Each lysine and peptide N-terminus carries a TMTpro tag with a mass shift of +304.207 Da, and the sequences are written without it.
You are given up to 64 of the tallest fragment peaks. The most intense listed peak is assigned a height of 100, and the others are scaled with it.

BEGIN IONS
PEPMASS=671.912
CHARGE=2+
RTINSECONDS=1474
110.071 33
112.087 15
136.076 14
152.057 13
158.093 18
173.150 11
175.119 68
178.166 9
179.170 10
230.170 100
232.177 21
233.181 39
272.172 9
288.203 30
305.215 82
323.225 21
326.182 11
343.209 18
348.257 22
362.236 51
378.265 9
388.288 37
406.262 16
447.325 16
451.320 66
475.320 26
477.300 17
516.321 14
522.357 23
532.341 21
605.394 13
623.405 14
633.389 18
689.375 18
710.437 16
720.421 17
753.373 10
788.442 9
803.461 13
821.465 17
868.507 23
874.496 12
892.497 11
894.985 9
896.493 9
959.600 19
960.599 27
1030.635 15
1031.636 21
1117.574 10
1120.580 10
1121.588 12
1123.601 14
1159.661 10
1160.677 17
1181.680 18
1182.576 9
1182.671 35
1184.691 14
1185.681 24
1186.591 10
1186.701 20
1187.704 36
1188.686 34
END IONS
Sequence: GLGTSTAK (confidence 99%)
Formula: C46[13C]14H105N11[15N]4O18
Calculated monoisotopic mass: 1341.8113 Da
Matched intensity: 31%
Bond coverage: 7 of 7
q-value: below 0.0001
Identified fragments: y1 at 451.320, y2 at 522.357, y3 at 623.405, y4 at 710.437, y6 at 868.507, b1 at 362.236, b2 at 475.320, b3 at 532.341, b4 at 633.389, b5 at 720.421, b6 at 821.465, y3-18 at 605.394, b6-18 at 803.461, b7-18 at 874.496, a2 at 447.325, cleaved tag at 305.215

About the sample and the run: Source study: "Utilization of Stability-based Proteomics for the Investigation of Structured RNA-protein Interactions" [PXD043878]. Sample from Homo sapiens. Recorded for this sample: strain: LNCaP; material: nuclear lysate. Digestion: trypsin. Peptides were fragmented with HCD and the spectra were recorded on Orbitrap Exploris 480.